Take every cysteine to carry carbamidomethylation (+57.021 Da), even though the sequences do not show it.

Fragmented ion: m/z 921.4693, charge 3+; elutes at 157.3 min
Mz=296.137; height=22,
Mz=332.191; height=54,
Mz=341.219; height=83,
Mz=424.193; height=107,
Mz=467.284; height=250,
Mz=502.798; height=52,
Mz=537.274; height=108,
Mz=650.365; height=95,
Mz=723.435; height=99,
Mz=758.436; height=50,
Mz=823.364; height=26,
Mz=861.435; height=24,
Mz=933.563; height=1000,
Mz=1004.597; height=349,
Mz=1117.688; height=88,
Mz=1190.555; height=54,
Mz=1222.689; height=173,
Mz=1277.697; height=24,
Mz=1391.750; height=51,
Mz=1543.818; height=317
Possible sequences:
1. ASHQIISNASCTTNCLAPIAQVLHR (high, 90%)
PTMs: only the fixed ones | Mass error: +3.9 ppm | Share of listed intensity explained: 78% | Bond coverage: 10 of 24 | Protein: Glyceraldehyde-3-phosphate dehydrogenase (gapA, Q88P44) | Protein's organism: Pseudomonas putida | Residues whose order the peaks leave open: A1-H3, S7-T13, P18-I19, A20-R25
Matched peaks:
| m/z | ion |
|---|---|
| 296.137 | b3 |
| 341.219 | internal-QVL |
| 424.193 | b4 |
| 467.284 | y8^2 |
| 502.798 | y9^2 |
| 537.274 | b5 |
| 650.365 | b6 |
| 723.435 | y6 |
| 823.364 | b15^2 |
| 933.563 | y8 |
| 1004.597 | y9 |
| 1117.688 | y10 |
| 1277.697 | y11 |
| 1391.750 | y12 |

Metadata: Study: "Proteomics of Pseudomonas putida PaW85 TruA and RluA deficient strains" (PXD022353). Sample origin: Pseudomonas putida KT2440. Experimental condition: strain: PaW85 (KT2440 isogenic); material: whole cells; genotype: rluA deletion; medium: M9 glucose + casamino acids; time: mid-log phase. Digestion protease: trypsin. The instrument used was LTQ Orbitrap XL.